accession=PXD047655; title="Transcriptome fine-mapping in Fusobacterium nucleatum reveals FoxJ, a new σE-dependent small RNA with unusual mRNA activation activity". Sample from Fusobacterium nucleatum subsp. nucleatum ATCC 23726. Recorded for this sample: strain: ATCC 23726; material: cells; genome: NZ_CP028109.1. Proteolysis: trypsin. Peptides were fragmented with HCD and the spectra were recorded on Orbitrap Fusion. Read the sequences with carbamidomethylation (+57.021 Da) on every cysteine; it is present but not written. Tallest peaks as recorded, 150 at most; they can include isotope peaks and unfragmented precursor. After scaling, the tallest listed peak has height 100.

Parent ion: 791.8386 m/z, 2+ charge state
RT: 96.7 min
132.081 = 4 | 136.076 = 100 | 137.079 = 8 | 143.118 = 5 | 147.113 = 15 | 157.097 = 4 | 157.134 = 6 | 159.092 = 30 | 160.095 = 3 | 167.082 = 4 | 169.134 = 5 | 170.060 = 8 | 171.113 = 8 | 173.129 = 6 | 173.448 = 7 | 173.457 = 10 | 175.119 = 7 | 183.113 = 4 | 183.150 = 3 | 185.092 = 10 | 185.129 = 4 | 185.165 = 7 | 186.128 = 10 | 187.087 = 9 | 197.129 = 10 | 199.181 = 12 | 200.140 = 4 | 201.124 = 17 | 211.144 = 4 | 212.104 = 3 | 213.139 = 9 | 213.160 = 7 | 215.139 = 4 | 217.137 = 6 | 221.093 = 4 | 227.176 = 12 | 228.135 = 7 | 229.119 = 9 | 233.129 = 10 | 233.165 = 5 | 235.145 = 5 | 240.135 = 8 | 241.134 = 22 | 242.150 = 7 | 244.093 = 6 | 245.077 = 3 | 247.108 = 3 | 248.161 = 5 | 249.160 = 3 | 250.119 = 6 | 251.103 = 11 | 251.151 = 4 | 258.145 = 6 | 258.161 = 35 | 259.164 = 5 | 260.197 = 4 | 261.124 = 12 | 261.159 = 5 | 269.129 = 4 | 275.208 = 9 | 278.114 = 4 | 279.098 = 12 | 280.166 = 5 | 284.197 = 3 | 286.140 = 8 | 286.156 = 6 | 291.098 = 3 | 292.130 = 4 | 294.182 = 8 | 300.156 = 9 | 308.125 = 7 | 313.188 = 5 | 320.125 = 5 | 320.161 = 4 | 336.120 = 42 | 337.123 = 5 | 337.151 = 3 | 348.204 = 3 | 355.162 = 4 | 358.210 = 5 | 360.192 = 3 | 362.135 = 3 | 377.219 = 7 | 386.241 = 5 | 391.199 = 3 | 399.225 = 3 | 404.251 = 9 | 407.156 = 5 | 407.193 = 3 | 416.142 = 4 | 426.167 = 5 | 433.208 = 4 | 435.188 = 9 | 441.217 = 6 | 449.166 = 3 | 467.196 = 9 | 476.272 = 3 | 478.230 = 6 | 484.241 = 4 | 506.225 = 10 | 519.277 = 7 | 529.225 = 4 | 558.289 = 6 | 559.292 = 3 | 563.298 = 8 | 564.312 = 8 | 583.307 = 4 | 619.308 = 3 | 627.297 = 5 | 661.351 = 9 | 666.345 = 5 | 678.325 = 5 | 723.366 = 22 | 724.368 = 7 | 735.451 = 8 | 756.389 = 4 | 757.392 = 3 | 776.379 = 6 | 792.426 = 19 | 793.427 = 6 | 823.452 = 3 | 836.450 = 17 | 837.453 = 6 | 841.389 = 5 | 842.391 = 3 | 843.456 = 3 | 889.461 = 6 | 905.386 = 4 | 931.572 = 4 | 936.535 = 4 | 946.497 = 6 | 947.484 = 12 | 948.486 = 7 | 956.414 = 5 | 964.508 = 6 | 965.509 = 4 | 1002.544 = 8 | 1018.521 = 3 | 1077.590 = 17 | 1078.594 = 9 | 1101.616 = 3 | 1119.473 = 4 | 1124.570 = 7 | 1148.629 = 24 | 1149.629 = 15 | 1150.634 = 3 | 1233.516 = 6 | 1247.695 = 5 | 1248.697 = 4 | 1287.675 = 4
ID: WVNYDYDWM(+15.99)FK
Reliability: 99%
Close rivals: none close
Mods: oxidation on M9
Formula: C77H95N15O20S
Mass error: +1.8 ppm
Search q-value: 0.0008
Protein: glycerophosphodiester phosphodiesterase (glpQ, D5REY0)
Position in protein: 247-257
Order taken from the database: W1-V2, N3-D5, Y6-D7
Peak annotations: 136.08 is immonium Y, 258.16 is a2, 159.09 is immonium W, 147.11 is y1, 294.18 is y2, 563.30 is y4-CH4SO, 137.08 is immonium Y M+1, 377.22 is y3-CH4SO, 286.16 is b2, 441.22 is y3, 1233.52 is y9-CH4SO, 627.30 is y4, 259.16 is a2 M+1, 956.41 is y7-CH4SO, 678.33 is y5-CH4SO, 841.39 is y6-CH4SO, 1119.47 is y8-CH4SO, 905.39 is y6, 842.39 is y6-CH4SO M+1, 160.10 is immonium W M+1
Likely interfering peptide: DGYVALQLGFDEKK (2+), giving 275.21 is y2, 336.12 is b3, 404.25 is y3, 435.19 is b4, 506.23 is b5, 519.28 is y4, 619.31 is b6, 666.35 is y5, 723.37 is y6, 836.45 is y7, 964.51 is y8, 1077.59 is y9, 1148.63 is y10, 1247.70 is y11